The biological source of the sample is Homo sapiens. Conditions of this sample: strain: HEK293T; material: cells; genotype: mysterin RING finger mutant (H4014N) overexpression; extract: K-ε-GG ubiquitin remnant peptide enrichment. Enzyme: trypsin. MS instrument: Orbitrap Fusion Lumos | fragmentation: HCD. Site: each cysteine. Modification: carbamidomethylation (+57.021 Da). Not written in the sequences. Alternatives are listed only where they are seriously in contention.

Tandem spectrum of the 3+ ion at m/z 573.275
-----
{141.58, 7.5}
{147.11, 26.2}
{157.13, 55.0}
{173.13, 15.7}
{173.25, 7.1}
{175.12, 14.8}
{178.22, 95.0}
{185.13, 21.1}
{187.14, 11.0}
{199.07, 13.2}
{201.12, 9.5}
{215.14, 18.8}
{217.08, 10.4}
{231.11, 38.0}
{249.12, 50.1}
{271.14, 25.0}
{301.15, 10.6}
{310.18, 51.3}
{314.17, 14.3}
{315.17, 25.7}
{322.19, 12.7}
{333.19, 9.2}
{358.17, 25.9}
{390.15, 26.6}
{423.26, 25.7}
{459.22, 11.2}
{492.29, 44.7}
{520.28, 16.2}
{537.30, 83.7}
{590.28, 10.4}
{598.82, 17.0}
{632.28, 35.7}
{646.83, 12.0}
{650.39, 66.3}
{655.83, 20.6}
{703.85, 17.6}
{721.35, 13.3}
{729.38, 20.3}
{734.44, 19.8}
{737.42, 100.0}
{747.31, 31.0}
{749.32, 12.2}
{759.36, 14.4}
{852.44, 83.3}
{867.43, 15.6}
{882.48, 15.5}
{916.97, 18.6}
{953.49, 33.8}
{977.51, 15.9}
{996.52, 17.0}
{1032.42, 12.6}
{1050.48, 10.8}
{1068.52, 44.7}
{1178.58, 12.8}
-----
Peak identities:
y1 +K 147.11
y2 +Y 310.18
y3 +L 423.26
y4 +N 537.30
y5 +I 650.39
y6 +S 737.42
y7 +D 852.44
y8 +T 953.49
y9 +D 1068.52
y10(2+) +K(gg) 655.83
y11(2+) +M 721.35
y4-NH3 520.28
y10-H2O(2+) 646.83
b3-H2O 390.15
b4-H2O 632.28
b5-H2O 747.31
a2 249.12
internal SI-CO 173.13
internal DT-H2O 199.07
internal SI 201.12
internal DT 217.08
internal SIN 315.17
internal K(gg)D 358.17
Best candidate: EFMK(gg)DTDSINLYK, probability 0.99
Formula: C75H116N18O26S
From protein: Exportin-1 (XPO1, O14980)
Position in protein: 443-455
Protein's organism: Homo sapiens